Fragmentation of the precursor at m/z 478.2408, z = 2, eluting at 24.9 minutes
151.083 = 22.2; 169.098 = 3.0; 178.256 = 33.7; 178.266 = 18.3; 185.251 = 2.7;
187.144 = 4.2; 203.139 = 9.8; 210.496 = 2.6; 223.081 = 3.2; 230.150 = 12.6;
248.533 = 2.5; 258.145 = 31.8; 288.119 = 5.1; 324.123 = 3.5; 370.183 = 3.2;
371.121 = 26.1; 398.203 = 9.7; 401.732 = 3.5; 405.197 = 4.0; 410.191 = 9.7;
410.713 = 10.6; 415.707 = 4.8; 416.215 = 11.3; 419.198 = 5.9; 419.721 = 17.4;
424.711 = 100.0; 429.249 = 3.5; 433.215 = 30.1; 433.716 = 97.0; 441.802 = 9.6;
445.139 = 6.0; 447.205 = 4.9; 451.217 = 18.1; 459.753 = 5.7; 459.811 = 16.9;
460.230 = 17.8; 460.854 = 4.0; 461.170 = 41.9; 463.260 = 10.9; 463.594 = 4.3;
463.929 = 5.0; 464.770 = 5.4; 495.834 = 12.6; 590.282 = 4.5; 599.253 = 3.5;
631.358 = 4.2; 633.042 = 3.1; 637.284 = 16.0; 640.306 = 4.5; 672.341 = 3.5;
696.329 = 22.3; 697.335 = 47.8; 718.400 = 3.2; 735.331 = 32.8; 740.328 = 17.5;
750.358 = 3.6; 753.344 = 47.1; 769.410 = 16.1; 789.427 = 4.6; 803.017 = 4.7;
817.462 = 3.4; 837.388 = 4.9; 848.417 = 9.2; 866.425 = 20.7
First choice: GETKSSYIA
Match probability: 0.99
Lower-ranked matches: -
Mods: none
Molecular formula: C41H66N10O16
Precursor mass error: +1.3 ppm
Explained intensity: 41%
Cleavages seen: 6 of 8
From protein: tRNA (guanine(27)-N(2))-dimethyltransferase (TRMT1L, Q7Z2T5)
Residues: 210-218
Order taken from the database: G1-E2
Peak assignments: 424.711 [b8-H2O++], 433.716 [b8++], 753.344 [b7], 735.331 [b7-H2O], 866.425 [b8], 451.217 [SSYI internal], 769.410 [y7], 416.215 [b4], 203.139 [y2], 398.203 [b4-H2O], 848.417 [b8-H2O], 288.119 [b3], 590.282 [b6]

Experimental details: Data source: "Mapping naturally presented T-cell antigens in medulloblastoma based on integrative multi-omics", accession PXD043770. Sample species: Homo sapiens. The sample: material: brain tumor tissue; clinical group: medulloblastoma; extract: HLA class I immunoprecipitation (W6/32). The peptides were measured without protease digestion. Peptides were fragmented with CID and the spectra were recorded on Orbitrap Fusion Lumos.